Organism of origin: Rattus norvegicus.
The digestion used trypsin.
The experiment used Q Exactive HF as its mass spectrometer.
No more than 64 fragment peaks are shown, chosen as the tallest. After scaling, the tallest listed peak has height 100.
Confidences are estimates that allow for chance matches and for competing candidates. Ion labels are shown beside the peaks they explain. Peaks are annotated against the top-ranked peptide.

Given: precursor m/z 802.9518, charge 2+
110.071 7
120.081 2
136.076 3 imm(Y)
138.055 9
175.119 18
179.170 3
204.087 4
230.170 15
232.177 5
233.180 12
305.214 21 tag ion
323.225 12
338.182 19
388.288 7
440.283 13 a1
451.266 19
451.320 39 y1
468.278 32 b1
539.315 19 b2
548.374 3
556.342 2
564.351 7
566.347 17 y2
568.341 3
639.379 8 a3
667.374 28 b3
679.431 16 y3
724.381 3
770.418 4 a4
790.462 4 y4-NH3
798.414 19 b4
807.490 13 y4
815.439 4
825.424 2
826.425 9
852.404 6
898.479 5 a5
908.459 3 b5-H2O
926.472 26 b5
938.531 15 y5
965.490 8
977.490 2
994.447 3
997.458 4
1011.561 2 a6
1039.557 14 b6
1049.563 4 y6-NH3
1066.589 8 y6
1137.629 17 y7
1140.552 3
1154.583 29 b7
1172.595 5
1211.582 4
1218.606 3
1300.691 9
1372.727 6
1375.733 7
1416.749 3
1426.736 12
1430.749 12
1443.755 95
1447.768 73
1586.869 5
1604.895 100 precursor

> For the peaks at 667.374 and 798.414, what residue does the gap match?
Between the peaks lies a gap of 131.040, matching methionine (M), for which the residue mass is 131.040.

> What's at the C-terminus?
K = lysine.

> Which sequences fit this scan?
(tmtpro)-YAQMQLDK(tmtpro) [0.99]

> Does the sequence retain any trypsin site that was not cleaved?
The peptide contains none.

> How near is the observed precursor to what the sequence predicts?
Compared with the calculated m/z (802.9517), the error amounts to +0.1 ppm.